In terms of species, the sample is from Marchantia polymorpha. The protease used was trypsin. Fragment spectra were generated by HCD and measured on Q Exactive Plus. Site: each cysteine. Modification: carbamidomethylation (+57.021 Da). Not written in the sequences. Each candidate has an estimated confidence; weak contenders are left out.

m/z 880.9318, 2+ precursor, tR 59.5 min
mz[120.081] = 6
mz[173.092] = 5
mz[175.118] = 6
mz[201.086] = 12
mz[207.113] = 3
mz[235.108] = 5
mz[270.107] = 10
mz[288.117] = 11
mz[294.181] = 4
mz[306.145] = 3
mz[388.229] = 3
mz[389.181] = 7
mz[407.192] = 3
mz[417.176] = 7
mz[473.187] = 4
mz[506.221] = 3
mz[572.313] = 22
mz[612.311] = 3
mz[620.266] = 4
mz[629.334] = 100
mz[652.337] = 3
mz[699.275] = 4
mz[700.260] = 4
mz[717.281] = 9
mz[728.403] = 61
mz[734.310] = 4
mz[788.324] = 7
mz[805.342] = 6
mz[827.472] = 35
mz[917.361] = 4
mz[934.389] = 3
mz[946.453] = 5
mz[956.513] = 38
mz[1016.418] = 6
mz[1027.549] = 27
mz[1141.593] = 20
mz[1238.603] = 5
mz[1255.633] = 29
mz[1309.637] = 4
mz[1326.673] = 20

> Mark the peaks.
175.118 → y1+
388.229 → y3+
572.313 → y5+
629.334 → y6+
728.403 → y7+
827.472 → y8+
956.513 → y9+
1027.549 → y10+
1141.593 → y11+
1255.633 → y12+
1326.673 → y13+
201.086 → b2+
288.117 → b3+
506.221 → b5+
620.266 → b6+
734.310 → b7+
805.342 → b8+
934.389 → b9+
612.311 → y6-NH3+
1238.603 → y12-NH3+
1309.637 → y13-NH3+
270.107 → b3-H2O+
417.176 → b4-H2O+
717.281 → b7-NH3+
788.324 → b8-NH3+
917.361 → b9-NH3+
173.092 → a2+
207.113 → int(SF-CO)
235.108 → int(SF)
306.145 → int(SFA)
120.081 → imm(F)

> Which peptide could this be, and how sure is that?
AESFANNAEVVGPSNVR
Match confidence: confident

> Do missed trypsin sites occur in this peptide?
None were missed.

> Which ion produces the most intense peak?
m/z 629.334 is assigned as y6+, that is, the last 6 residues (GPSNVR), charge 1+.

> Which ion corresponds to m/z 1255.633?
The annotation at m/z 1255.633 is y12+, which stands for the last 12 residues (NNAEVVGPSNVR), charge 1+.

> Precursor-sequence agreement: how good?
Referenced to the computed m/z of 880.9317, the error is +0.1 ppm.